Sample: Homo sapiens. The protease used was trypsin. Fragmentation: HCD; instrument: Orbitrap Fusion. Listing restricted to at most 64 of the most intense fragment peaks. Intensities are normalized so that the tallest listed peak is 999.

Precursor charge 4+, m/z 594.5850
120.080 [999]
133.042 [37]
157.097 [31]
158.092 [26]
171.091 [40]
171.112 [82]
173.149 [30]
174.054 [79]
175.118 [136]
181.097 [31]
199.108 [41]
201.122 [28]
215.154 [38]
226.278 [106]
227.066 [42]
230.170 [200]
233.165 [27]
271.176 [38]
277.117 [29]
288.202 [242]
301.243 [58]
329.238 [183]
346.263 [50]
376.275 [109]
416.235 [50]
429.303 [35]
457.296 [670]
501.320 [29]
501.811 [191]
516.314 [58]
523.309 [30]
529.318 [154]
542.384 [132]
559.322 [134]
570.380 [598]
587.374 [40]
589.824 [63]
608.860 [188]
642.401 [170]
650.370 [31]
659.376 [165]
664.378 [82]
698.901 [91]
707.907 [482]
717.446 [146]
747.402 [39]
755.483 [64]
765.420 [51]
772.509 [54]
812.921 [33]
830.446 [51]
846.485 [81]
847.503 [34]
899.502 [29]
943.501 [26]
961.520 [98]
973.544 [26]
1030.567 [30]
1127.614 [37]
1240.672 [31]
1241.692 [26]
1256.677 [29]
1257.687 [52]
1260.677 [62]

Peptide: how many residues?
Length: 16 residues.

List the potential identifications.
[TMT6plex]-VQLFEDPTVDK[TMT6plex]EVEIR (99%)

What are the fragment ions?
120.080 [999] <immonium F>
133.042 [37] <none>
157.097 [31] <none>
158.092 [26] <y1-NH3>
171.091 [40] <none>
171.112 [82] <int(PT-CO)>
173.149 [30] <none>
174.054 [79] <none>
175.118 [136] <y1>
181.097 [31] <int(PT-H2O)>
199.108 [41] <int(PT)>
201.122 [28] <int(TV)>
215.154 [38] <none>
226.278 [106] <none>
227.066 [42] <none>
230.170 [200] <cleaved tag>
233.165 [27] <none>
271.176 [38] <y2-NH3>
277.117 [29] <int(FE)>
288.202 [242] <y2>
301.243 [58] <a1>
329.238 [183] <b1>
346.263 [50] <none>
376.275 [109] <none>
416.235 [50] <none>
429.303 [35] <a2>
457.296 [670] <b2>
501.320 [29] <none>
501.811 [191] <y6^2>
516.314 [58] <y4>
523.309 [30] <none>
529.318 [154] <none>
542.384 [132] <a3>
559.322 [134] <y7^2>
570.380 [598] <b3>
587.374 [40] <none>
589.824 [63] <none>
608.860 [188] <y8^2>
642.401 [170] <none>
650.370 [31] <y9-H2O^2>
659.376 [165] <y9^2>
664.378 [82] <none>
698.901 [91] <y10-H2O^2>
707.907 [482] <y10^2>
717.446 [146] <b4>
747.402 [39] <none>
755.483 [64] <none>
765.420 [51] <y11^2>
772.509 [54] <none>
812.921 [33] <none>
830.446 [51] <none>
846.485 [81] <b5>
847.503 [34] <none>
899.502 [29] <int(PTVDK[TMT6plex]E)>
943.501 [26] <b6-H2O>
961.520 [98] <b6>
973.544 [26] <none>
1030.567 [30] <none>
1127.614 [37] <none>
1240.672 [31] <b9-H2O>
1241.692 [26] <none>
1256.677 [29] <none>
1257.687 [52] <none>
1260.677 [62] <none>

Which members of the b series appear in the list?
b1, b2, b3, b4, b5 and b6.

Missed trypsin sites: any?
No cut occurred after K11, so the count is 1.

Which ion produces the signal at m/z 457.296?
That peak, m/z 457.296, is b2: the first 2 residues (VQ), charge 1+.

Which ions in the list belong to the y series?
y1, y2, y4, y6, y7, y8, y9, y10 and y11.